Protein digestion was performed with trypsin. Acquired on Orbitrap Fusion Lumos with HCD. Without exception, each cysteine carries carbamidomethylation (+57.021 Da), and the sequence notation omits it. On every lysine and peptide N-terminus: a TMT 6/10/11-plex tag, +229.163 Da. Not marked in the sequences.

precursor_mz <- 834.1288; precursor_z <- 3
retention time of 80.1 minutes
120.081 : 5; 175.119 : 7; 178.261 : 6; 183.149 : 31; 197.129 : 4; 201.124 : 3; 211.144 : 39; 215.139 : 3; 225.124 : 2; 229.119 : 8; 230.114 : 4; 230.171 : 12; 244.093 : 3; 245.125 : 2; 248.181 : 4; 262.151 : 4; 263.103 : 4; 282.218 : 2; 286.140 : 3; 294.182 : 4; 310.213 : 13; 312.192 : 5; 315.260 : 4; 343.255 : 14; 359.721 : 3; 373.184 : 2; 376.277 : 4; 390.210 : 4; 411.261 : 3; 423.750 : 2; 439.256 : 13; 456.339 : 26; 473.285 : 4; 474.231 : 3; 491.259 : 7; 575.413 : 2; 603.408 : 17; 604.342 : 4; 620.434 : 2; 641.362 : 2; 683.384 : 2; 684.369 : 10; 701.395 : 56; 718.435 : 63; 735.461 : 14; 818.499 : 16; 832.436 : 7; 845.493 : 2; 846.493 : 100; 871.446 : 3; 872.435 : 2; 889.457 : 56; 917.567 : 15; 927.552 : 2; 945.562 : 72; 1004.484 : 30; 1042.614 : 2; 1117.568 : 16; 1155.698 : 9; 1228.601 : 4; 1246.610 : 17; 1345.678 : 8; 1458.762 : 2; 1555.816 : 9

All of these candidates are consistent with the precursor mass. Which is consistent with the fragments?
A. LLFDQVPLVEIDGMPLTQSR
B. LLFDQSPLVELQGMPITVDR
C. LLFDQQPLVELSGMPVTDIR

Answer: A, LLFDQVPLVEIDGMPLTQSR.

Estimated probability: 0.99
Fragment matches: 120.081 = F immonium | 175.119 = y1+ | 183.149 = int(PL-CO) | 197.129 = int(VP) | 201.124 = int(VE-CO) | 211.144 = int(PL) | 215.139 = int(LT) | 229.119 = int(VE) | 230.114 = int(TQ) | 230.171 = tag ion | 244.093 = int(DQ) | 245.125 = y2-NH3+ | 262.151 = y2+ | 263.103 = int(FD) | 286.140 = int(IDG) | 294.182 = int(PLT-H2O) | 310.213 = int(VPL) | 312.192 = int(PLT) | 315.260 = a1+ | 343.255 = b1+ | 373.184 = y3-NH3+ | 390.210 = y3+ | 439.256 = int(PLVE) | 456.339 = b2+ | 474.231 = y4-NH3+ | 491.259 = y4+ | 575.413 = a3+ | 603.408 = b3+ | 604.342 = y5+ | 683.384 = y6-H2O+ | 684.369 = y6-NH3+ | 701.395 = y6+ | 718.435 = b4+ | 818.499 = a5+ | 832.436 = y7+ | 846.493 = b5+ | 871.446 = y8-H2O+ | 872.435 = y8-NH3+ | 889.457 = y8+ | 917.567 = a6+ | 927.552 = b6-H2O+ | 945.562 = b6+ | 1004.484 = y9+ | 1042.614 = b7+ | 1117.568 = y10+ | 1155.698 = b8+ | 1228.601 = y11-H2O+ | 1246.610 = y11+ | 1345.678 = y12+ | 1458.762 = y13+ | 1555.816 = y14+